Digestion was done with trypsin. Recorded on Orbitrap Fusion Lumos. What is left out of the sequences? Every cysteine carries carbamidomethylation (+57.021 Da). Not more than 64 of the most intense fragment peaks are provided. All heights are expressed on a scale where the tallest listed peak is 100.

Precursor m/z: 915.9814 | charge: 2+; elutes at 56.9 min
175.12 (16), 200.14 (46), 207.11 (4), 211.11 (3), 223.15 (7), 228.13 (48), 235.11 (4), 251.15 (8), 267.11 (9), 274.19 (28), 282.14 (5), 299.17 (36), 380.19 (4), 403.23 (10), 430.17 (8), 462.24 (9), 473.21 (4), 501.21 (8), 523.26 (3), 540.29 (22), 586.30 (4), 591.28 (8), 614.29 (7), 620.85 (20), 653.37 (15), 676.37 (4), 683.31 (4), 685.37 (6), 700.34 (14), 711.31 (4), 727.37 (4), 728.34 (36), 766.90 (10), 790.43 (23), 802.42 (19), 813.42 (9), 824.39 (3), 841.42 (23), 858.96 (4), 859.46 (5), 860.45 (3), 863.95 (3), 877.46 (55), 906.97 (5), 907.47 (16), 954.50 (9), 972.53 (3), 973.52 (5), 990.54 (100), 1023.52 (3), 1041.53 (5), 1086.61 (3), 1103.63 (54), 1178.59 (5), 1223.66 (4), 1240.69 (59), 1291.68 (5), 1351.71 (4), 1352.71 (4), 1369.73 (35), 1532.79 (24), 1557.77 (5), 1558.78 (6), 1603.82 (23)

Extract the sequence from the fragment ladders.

With a charge of 2+, the precursor at m/z 915.9814 amounts to 1829.948 Da as a neutral molecule.

Reading the y ions from the C-terminus, with water plus a proton (19.018) as the start:
y1 175.12: +156.10 = R
y2 274.19: +99.07 = V
y3 403.23: +129.04 = E
y4 540.29: +137.06 = H
y5 653.37: +113.08 = L/I
y6 790.43: +137.06 = H
y7 877.46: +87.03 = S
y8 990.54: +113.08 = L/I
y9 1103.63: +113.09 = L/I
y10 1240.69: +137.06 = H
y11 1369.73: +129.04 = E
y12 1532.79: +163.06 = Y
y13 1603.82: +71.03 = A
Remainder from the last y ion to MH+: 227.14 = a mass that would fit A + R, or L/I + N, or Q + V

b ions: N-terminus first, starting mass one proton (1.007):
b2 228.13: +227.12 = a mass that would fit A + R, or L/I + N, or Q + V
b3 299.17: +71.04 = A
b4 462.24: +163.07 = Y
b5 591.28: +129.04 = E
b6 728.34: +137.06 = H
b7 841.42: +113.08 = L/I
b8 954.50: +113.08 = L/I
b9 1041.53: +87.03 = S
b10 1178.59: +137.06 = H
b11 1291.68: +113.09 = L/I
b13 1557.77: +266.09 = a mass that would fit E + H
The gap from the last b ion to the whole peptide (MH+, less water) is 255.17, which corresponds to a mass that would fit R + V

That gives <227.12>AYEHLLSHLHEVR; these steps do not settle the rest. I and L are not distinguished.

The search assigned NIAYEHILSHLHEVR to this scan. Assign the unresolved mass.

- NI: calculated 227.127, observed 227.12
Peptide mass: 1829.954 Da (calculated).

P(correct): 0.99
Explained peaks: 175.12 y1+; 274.19 y2+; 403.23 y3+; 540.29 y4+; 653.37 y5+; 790.43 y6+; 877.46 y7+; 990.54 y8+; 1103.63 y9+; 1240.69 y10+; 620.85 y10++; 1369.73 y11+; 685.37 y11++; 1532.79 y12+; 766.90 y12++; 1603.82 y13+; 802.42 y13++; 858.96 y14++; 228.13 b2+; 299.17 b3+; 462.24 b4+; 591.28 b5+; 728.34 b6+; 841.42 b7+; 954.50 b8+; 1041.53 b9+; 1178.59 b10+; 1291.68 b11+; 1557.77 b13+; 523.26 y4-NH3+; 859.46 y7-H2O+; 972.53 y8-H2O+; 973.52 y8-NH3+; 1223.66 y10-NH3+; 1351.71 y11-H2O+; 1352.71 y11-NH3+; 676.37 y11-H2O++; 211.11 b2-NH3+; 282.14 b3-NH3+; 711.31 b6-NH3+; 824.39 b7-NH3+; 1023.52 b9-H2O+; 200.14 a2+; 700.34 a6+; 813.42 a7+; 906.97 prec-H2O++; 907.47 prec-NH3++; 207.11 int(AY-CO); 223.15 int(HI-CO); 235.11 int(AY); 251.15 int(HI); 267.11 int(EH); 380.19 int(EHI); 430.17 int(YEH); 501.21 int(AYEH); 1558.78 b13+ isotope